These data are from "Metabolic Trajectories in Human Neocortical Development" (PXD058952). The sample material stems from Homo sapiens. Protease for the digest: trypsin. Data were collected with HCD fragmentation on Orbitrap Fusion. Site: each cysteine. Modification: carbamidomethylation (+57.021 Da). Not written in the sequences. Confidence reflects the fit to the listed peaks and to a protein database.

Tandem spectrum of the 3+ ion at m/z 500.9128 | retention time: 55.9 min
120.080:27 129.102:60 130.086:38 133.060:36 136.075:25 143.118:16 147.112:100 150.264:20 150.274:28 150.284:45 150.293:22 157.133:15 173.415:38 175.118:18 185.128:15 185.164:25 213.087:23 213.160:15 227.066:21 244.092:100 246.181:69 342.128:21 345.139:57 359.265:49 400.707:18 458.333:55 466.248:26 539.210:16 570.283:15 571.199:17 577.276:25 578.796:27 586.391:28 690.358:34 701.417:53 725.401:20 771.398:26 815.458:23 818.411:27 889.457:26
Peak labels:
ion	m/z
y1 +K	147.112
y2 +V	246.181
y3 +I	359.265
y4 +V	458.333
y5 +Q	586.391
y6 +D	701.417
y7 +N	815.458
y10++ +PDE	578.796
b2 +DQ	244.092
b3 +T	345.139
y1-H2O	129.102
y1-NH3	130.086
y10-NH3++	570.283
b2-NH3	227.066
b5-H2O	539.210
internal-VI-CO	185.164
internal-PD	213.087
internal-VI	213.160
internal-PDE	342.128
internal-PDEND	571.199
Top hit: DQTPDENDQVIVK
P(correct): 0.99
Lower-ranked matches: -
Mods: none
Chemical formula: C62H101N17O26
Calculated monoisotopic mass: 1499.7104 Da
Matched intensity: 61%
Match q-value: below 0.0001
Species: Homo sapiens
Stretches of unproven order: D1-Q2, P4-E6